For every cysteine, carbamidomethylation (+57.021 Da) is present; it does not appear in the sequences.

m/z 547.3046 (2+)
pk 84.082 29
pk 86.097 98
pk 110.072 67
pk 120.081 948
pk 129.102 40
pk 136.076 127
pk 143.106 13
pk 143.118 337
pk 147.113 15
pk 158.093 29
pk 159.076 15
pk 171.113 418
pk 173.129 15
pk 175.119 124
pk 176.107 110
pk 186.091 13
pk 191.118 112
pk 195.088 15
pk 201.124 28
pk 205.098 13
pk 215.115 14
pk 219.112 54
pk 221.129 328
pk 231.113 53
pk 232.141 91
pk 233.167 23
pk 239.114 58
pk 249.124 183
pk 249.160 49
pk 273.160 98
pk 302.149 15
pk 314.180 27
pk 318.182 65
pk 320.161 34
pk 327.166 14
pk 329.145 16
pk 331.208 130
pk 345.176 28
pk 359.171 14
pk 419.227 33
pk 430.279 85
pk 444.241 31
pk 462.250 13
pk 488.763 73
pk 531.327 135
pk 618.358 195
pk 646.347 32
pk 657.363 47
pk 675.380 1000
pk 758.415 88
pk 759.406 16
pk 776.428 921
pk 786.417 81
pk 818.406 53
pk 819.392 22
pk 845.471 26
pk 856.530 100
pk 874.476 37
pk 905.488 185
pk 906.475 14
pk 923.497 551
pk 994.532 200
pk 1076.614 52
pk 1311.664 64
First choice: VAFTGSTVVGR (99%)
Mods: none | Elemental formula: C48H80N14O15 | Explained intensity: 83% | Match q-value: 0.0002 | Protein: Aldehyde dehydrogenase (SMACR_08869, A0A8S8ZEQ2) | Protein positions: 239-249 | Protein's organism: Sordaria macrospora | Neutral mass: 1092.595 Da | Order taken from the database: none
Peak labels: 120.081 [imm(F)], 143.118 [a2], 158.093 [y1-17], 159.076 [TG internal], 171.113 [b2], 173.129 [TV-28 internal], 175.119 [y1], 191.118 [AF-28 internal], 201.124 [TV internal], 215.115 [y2-17], 219.112 [AF internal], 221.129 [FT-28 internal], 231.113 [FT-18 internal], 232.141 [y2], 249.124 [FT internal], 302.149 [AFT-18 internal], 314.180 [y3-17], 318.182 [b3], 320.161 [AFT internal], 331.208 [y3], 345.176 [GSTV internal], 419.227 [b4], 430.279 [y4], 462.250 [y9^2], 488.763 [y10-18^2], 531.327 [y5], 618.358 [y6], 657.363 [y7-18], 675.380 [y7], 758.415 [y8-18], 759.406 [y8-17], 776.428 [y8], 905.488 [y9-18], 906.475 [y9-17], 923.497 [y9], 994.532 [y10]

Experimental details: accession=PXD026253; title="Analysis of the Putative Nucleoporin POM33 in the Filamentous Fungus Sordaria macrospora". The specimen is from Sordaria macrospora. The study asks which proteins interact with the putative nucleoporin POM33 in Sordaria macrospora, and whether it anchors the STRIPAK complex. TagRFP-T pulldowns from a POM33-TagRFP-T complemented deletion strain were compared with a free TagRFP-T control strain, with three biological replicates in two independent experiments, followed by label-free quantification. Conditions of this sample: material: mycelium; medium: biomalt maize medium (BMM), liquid; time: 3 days growth; extract: anti-TagRFP-T pulldown, in-gel tryptic digest. Digestion protease: trypsin. What were the spectra measured on? Q Exactive HF. Processing: isotope clusters collapsed and converted to charge 1; other peaks left as measured.